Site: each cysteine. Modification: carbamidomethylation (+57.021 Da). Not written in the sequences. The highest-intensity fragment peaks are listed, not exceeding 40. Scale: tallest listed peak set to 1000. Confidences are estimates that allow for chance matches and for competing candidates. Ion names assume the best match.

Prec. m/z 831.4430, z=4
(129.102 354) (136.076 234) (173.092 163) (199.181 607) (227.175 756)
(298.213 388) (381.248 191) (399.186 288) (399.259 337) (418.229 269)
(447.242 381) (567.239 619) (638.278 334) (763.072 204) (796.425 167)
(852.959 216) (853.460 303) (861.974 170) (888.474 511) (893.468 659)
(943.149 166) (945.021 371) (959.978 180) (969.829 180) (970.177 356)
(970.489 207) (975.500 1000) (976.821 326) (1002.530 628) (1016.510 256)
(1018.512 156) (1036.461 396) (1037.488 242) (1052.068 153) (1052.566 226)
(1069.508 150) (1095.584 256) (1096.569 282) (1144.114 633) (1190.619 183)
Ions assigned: y4 at 418.23, y7 +SYK at 796.43, y8 +P at 893.47, y8^2 at 447.24, y15^2 at 852.96, y16^2 +A at 888.47, y17^2 +I at 945.02, y18^2 +D at 1002.53, y19^2 +V at 1052.07, y20^2 +S at 1095.58, y21^2 +P at 1144.11, y21^3 at 763.07, y26^3 at 943.15, y27^3 +P at 975.50, b2 +IL at 227.18, b3 +A at 298.21, b4 +T at 399.26, y1-H2O at 129.10, b4-H2O at 381.25, b10-H2O at 1018.51, a2 at 199.18, AT internal at 173.09, PSVD internal at 399.19, PPQED internal at 567.24, PPQEDA internal at 638.28, immonium Y at 136.08, y15^2 M+1 at 853.46, y19^2 M+1 at 1052.57
Putative peptide: ILATPPQEDAPSVDIANIRMPSLPSYKVGDK [secure, 99%]
Elemental formula: C147H240N38O47S
Error: +4.5 ppm
Share of listed intensity explained: 78%
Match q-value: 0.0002
Protein match: Transketolase (TKT, P29401)
Location: 284-314
Organism: Homo sapiens
Measured neutral mass: 3321.743 Da

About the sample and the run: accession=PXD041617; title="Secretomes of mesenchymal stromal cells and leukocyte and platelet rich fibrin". The specimen is from Homo sapiens. Conditions of this sample: material: L-PRF conditioned medium; extract: conditioned medium, 3 kDa ultrafiltration. The peptides result from digestion with trypsin. Spectra were recorded on LTQ Orbitrap Elite using HCD fragmentation.